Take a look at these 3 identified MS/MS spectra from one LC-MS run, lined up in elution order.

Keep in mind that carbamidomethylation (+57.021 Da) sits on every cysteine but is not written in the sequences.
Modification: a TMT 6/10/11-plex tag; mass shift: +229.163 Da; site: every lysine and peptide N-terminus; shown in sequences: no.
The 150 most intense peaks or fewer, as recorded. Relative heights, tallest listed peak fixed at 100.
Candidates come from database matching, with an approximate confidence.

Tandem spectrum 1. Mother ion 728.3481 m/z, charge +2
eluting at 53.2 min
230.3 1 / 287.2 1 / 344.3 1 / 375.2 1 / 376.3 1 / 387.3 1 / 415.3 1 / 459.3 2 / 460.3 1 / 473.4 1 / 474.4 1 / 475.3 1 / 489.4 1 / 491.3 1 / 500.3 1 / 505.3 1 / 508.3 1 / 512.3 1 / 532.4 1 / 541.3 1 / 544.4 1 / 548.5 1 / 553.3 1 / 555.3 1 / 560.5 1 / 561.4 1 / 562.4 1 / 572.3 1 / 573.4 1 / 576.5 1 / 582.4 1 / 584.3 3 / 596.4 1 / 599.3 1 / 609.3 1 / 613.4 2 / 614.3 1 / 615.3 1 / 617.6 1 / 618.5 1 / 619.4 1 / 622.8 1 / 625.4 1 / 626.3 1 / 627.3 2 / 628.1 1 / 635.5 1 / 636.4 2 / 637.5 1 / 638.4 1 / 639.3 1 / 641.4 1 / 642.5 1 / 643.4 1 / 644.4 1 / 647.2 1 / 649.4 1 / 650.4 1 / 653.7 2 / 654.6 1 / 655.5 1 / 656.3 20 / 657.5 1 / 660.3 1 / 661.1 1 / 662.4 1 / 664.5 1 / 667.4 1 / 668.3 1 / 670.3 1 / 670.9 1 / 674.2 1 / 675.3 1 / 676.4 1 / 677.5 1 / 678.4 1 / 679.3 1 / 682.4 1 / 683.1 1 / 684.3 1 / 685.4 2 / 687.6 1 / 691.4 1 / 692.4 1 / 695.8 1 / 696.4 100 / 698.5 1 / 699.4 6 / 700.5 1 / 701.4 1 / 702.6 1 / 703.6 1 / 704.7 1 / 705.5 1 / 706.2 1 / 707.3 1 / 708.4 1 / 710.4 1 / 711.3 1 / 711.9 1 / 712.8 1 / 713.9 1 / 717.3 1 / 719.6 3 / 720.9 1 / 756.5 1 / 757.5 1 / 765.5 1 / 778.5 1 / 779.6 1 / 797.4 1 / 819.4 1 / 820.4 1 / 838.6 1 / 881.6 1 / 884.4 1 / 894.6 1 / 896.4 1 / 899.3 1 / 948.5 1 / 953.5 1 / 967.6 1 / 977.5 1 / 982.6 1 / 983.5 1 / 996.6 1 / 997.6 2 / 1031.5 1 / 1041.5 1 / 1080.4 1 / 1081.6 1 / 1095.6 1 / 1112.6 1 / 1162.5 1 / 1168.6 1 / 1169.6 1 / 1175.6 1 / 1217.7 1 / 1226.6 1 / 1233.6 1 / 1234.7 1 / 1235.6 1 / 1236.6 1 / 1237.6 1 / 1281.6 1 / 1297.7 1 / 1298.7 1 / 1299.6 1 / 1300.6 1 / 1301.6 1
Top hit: GQM(+15.99)EEQFWR - 90%
Calculated monoisotopic mass: 1454.6815 Da
Species: Homo sapiens
Marked peaks:
719.6	precursor-H2O^2

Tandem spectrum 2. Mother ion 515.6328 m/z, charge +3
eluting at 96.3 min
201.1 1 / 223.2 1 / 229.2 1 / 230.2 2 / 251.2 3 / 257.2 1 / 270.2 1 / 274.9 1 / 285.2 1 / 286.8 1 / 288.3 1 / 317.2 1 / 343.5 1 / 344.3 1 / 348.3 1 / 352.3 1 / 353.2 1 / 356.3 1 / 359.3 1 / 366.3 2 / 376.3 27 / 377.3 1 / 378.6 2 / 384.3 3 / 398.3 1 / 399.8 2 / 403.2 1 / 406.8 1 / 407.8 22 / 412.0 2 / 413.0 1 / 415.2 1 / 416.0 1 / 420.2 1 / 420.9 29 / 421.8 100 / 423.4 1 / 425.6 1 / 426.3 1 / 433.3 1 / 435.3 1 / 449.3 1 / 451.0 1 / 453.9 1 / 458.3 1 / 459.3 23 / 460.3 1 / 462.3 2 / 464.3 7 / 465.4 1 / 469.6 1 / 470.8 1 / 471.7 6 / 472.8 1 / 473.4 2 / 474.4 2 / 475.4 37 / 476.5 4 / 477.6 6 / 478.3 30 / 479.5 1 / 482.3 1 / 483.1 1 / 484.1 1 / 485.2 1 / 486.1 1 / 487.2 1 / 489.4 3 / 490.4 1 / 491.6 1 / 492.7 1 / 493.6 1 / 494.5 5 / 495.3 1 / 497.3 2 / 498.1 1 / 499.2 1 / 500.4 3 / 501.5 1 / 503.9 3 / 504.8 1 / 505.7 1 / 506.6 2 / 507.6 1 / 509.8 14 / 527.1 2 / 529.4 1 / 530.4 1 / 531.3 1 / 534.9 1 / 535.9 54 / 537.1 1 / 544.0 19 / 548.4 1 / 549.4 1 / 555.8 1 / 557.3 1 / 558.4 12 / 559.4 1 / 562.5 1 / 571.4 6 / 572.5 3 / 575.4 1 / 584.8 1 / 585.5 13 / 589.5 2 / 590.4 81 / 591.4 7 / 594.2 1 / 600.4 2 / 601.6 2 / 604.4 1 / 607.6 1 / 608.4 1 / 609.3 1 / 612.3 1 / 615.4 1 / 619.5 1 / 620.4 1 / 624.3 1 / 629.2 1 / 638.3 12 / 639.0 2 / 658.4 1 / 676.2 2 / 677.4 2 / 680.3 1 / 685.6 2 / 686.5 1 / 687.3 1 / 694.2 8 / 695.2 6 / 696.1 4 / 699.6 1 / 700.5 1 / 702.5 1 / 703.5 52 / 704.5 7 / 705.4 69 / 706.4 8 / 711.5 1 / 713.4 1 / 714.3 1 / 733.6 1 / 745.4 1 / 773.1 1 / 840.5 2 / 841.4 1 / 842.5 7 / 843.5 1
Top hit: NDVFHLDVK - 99%
Calculated monoisotopic mass: 1543.8764 Da
Species: Homo sapiens
Marked peaks:
421.8	b5^2
590.4	y3
705.4	b4
535.9	b7^2
703.5	y4
475.4	y2
478.3	b6^2
420.9	y5^2
376.3	y1
459.3	b2
544.0	y7^2
509.8	precursor-H2O^3
585.5	b8^2
558.4	b3
706.4	b4 iso1
842.5	b5
704.5	y4 iso1
591.4	y3 iso1
494.5	y6^2
476.5	y2 iso1
601.6	y8^2
377.3	y1 iso1
460.3	b2 iso1
843.5	b5 iso1
559.4	b3 iso1

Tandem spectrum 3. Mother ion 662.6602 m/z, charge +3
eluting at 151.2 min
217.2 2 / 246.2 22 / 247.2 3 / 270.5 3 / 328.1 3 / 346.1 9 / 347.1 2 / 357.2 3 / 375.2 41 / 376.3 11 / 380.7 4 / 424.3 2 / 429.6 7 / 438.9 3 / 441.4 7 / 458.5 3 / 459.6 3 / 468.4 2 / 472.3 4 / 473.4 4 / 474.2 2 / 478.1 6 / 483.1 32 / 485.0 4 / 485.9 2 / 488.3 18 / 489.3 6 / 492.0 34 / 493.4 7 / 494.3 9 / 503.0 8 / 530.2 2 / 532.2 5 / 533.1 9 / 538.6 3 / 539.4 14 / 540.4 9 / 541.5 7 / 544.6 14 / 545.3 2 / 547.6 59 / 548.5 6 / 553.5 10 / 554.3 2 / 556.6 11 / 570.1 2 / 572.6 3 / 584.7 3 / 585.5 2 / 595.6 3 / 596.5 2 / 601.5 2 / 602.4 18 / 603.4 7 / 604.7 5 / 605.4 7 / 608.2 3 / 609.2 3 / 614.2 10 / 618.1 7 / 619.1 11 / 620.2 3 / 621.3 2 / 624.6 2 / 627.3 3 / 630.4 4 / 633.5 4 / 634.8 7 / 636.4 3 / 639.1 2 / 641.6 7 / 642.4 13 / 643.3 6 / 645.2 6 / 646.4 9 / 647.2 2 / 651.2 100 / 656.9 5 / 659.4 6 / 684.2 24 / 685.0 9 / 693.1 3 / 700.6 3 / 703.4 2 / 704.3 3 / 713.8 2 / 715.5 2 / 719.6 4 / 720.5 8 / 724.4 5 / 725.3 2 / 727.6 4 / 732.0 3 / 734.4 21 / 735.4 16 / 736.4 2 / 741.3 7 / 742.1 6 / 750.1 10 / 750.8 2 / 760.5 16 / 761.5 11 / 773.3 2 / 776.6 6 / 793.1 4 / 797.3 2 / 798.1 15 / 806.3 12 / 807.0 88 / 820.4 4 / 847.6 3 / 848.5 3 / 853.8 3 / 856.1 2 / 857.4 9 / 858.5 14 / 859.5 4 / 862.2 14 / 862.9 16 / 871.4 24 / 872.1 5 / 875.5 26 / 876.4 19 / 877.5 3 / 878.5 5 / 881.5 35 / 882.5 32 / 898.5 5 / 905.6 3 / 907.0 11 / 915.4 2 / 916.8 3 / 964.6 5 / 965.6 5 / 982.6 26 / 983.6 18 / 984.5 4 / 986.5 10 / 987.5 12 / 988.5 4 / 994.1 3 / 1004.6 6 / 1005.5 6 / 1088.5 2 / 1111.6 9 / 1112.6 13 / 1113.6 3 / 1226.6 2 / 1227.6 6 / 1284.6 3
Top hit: LEFDFTEDTGNIEAR - 99%
Calculated monoisotopic mass: 1984.9581 Da
Species: Homo sapiens
Marked peaks:
547.6	b7-H2O^2
375.2	y3
881.5	b5
492.0	b6^2
875.5	y8
982.6	b6
871.4	b13^2
246.2	y2
734.4	b4
876.4	y8 iso1
983.6	b6 iso1
488.3	y4
602.4	y5
760.5	y7
642.4	y6-NH3
806.3	b12^2
987.5	y9-NH3
376.3	y3 iso1
556.6	b7^2
553.5	y10^2
614.2	b8^2
986.5	y9-H2O
750.1	b11^2
857.4	y8-H2O
1111.6	b7
503.0	y9^2
603.4	y5 iso1
659.4	y6
1004.6	y9
643.3	y6-NH3 iso1
489.3	y4 iso1
988.5	y9-NH3 iso1
472.3	b2
380.7	y7^2
357.2	y3-H2O
1226.6	b8

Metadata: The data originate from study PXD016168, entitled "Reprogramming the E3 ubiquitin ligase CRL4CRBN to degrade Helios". The material is from Homo sapiens. Conditions of this sample: run type: fraction series; strain: Jurkat; material: cells; health: T-cell acute lymphoblastic leukemia cell line; time: 4 hours; tmt channels: vehicle (DMSO) x3, ALV1 1 µM, ALV2 1 µM; fraction: 24. The protease used was trypsin. The peptide ions were fragmented by CID; the mass spectrometer was Orbitrap Fusion Lumos. Fragments were measured at unit resolution, so match them within 0.5 m/z.